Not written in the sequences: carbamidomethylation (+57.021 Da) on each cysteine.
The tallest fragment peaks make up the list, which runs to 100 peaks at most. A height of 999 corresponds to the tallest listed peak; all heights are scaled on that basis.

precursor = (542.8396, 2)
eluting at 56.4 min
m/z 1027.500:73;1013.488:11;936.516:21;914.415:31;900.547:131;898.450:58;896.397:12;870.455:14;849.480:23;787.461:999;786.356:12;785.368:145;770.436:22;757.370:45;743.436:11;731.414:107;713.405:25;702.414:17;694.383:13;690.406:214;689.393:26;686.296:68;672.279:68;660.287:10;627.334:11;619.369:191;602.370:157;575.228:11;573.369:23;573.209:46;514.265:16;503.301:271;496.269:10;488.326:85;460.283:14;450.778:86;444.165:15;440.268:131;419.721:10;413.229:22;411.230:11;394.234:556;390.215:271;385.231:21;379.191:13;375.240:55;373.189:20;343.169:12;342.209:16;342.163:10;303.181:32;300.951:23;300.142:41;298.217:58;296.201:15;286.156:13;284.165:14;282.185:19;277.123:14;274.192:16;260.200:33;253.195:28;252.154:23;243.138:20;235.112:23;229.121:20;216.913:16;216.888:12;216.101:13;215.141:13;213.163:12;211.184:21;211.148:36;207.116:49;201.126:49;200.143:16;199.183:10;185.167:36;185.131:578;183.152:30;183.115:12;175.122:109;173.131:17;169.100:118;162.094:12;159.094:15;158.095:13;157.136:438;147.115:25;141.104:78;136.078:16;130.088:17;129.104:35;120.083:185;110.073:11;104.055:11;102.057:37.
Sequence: AILPAMLTVR
Probability correct: 99%
Could also be: -
Modified residues: none
Error: +15.9 ppm
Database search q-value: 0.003
Measured neutral mass: 1083.665 Da
Annotation:
787.461 y7
185.131 b2
394.234 y7++
157.136 a2
690.406 y6
619.369 y5
900.547 y8
169.100 int(PA)
175.122 y1
450.778 y8++
488.326 y4
141.104 int(PA-CO)
298.217 b3
375.240 y3
201.126 int(TV)
300.142 int(PAM)
211.148 int(LP)
183.152 int(LP-CO)
770.436 y7-NH3
413.229 int(LPAM)
385.231 y7-H2O++
282.185 int(LPA)
173.131 int(TV-CO)
274.192 y2
215.141 int(LT)
158.095 y1-NH3
183.115 int(TV-H2O)
104.055 imm M

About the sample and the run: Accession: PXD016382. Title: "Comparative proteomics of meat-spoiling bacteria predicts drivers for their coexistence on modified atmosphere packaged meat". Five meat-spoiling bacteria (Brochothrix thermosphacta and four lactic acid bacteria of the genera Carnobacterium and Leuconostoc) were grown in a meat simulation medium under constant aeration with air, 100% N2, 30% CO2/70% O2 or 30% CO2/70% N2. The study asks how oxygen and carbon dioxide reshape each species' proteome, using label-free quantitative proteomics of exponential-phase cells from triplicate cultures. Sample conditions: material: bacterial cells; medium: meat simulation medium; time: exponential growth phase. The peptides result from digestion with trypsin. Acquired on Q Exactive HF-X with HCD.